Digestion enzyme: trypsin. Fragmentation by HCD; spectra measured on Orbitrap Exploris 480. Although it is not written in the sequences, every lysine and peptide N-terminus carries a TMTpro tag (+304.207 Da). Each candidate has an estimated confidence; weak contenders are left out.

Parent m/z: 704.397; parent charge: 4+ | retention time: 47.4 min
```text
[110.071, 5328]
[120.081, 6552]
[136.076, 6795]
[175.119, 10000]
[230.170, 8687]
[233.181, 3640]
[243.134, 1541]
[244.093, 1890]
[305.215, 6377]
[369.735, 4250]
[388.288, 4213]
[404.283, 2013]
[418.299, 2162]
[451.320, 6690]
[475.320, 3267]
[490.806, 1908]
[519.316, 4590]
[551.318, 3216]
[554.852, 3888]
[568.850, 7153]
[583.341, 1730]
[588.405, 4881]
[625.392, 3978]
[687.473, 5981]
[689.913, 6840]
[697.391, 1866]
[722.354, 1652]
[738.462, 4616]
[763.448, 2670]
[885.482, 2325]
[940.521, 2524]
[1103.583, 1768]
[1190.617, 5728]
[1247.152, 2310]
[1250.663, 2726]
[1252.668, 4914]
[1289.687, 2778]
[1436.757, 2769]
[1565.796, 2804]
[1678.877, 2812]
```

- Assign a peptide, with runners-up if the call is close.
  {"KNEGVIEFVSYSDMKR": 0.99}

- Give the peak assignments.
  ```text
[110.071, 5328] unassigned
[120.081, 6552] imm(F)
[136.076, 6795] imm(Y)
[175.119, 10000] y1
[230.170, 8687] unassigned
[233.181, 3640] unassigned
[243.134, 1541] int(IE)
[244.093, 1890] int(NE)
[305.215, 6377] tag ion
[369.735, 4250] y3 2+
[388.288, 4213] unassigned
[404.283, 2013] unassigned
[418.299, 2162] unassigned
[451.320, 6690] unassigned
[475.320, 3267] unassigned
[490.806, 1908] b3 2+
[519.316, 4590] b4 2+
[551.318, 3216] unassigned
[554.852, 3888] unassigned
[568.850, 7153] b5 2+
[583.341, 1730] unassigned
[588.405, 4881] unassigned
[625.392, 3978] b6 2+
[687.473, 5981] unassigned
[689.913, 6840] b7 2+
[697.391, 1866] unassigned
[722.354, 1652] unassigned
[738.462, 4616] y3
[763.448, 2670] b8 2+
[885.482, 2325] unassigned
[940.521, 2524] y5
[1103.583, 1768] y6
[1190.617, 5728] y7
[1247.152, 2310] unassigned
[1250.663, 2726] unassigned
[1252.668, 4914] unassigned
[1289.687, 2778] y8
[1436.757, 2769] y9
[1565.796, 2804] y10
[1678.877, 2812] y11
```

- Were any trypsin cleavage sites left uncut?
  The sequence shows 2: after K1 and K15.